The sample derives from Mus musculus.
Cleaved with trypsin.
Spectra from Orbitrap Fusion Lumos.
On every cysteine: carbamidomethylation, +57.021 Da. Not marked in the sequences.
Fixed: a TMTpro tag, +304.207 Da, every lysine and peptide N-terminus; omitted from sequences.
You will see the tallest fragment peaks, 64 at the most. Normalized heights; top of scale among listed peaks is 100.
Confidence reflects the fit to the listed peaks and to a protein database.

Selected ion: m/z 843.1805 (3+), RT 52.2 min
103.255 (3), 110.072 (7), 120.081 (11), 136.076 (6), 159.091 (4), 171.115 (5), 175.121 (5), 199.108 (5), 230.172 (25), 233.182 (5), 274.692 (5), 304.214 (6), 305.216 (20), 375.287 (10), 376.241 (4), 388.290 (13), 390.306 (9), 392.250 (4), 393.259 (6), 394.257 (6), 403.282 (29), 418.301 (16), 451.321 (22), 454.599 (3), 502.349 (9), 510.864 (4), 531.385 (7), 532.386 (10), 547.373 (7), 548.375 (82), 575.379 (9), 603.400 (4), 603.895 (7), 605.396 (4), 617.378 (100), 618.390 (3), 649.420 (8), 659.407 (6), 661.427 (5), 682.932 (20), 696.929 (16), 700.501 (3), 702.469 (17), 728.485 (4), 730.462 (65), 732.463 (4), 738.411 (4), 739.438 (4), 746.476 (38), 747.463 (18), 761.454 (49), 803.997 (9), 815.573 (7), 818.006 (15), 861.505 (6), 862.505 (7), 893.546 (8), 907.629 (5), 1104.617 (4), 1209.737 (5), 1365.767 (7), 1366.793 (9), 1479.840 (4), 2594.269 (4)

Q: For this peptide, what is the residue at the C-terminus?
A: K, that is, lysine.

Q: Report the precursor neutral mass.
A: 2526.520 Da, obtained as 3 × (m/z − 1.00728).

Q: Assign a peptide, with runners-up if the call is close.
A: {"IGKLEGWELFPTPK": 0.99}

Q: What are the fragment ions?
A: 451.321 = y1 | 548.375 = y2 | 274.692 = y2^2 | 649.420 = y3 | 746.476 = y4 | 893.546 = y5 | 418.301 = b1 | 907.629 = b3 | 510.864 = b4^2 | 575.379 = b5^2 | 603.895 = b6^2 | 696.929 = b7^2 | 761.454 = b8^2 | 818.006 = b9^2 | 502.349 = b4-17^2 | 390.306 = a1 | 732.463 = internal GKLE | 120.081 = immonium F | 159.091 = immonium W | 305.216 = cleaved tag

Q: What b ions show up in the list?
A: b1, b3, b4, b5, b6, b7, b8 and b9.